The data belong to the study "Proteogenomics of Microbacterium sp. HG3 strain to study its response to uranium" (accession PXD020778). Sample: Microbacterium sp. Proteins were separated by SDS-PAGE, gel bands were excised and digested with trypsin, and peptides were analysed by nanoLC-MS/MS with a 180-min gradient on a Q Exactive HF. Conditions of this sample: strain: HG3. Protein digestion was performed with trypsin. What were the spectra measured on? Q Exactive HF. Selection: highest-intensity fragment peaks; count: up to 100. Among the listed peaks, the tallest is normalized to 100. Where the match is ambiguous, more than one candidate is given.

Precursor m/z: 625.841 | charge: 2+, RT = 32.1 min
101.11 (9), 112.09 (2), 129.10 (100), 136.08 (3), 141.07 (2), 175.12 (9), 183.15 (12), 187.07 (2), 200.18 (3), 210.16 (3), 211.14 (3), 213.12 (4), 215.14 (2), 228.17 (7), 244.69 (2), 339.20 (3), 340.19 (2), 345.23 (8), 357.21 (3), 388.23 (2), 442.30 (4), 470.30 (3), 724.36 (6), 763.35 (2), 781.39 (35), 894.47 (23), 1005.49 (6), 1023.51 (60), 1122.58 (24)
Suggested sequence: KVEIGSYEGIR - likely, 75% or KVEIGSYEGLR - long shot, 25%
Mass alone cannot separate the I and L versions.
Identified fragments (first sequence): 175.12 y1, 345.23 y3, 724.36 y6, 781.39 y7, 894.47 y8, 1023.51 y9, 1122.58 y10, 228.17 b2, 357.21 b3, 470.30 b4, 210.16 b2-H2O, 211.14 b2-NH3, 339.20 b3-H2O, 340.19 b3-NH3, 101.11 a1, 200.18 a2, 442.30 a4, 187.07 int(EG), 112.09 R-NH3 immonium, 136.08 Y immonium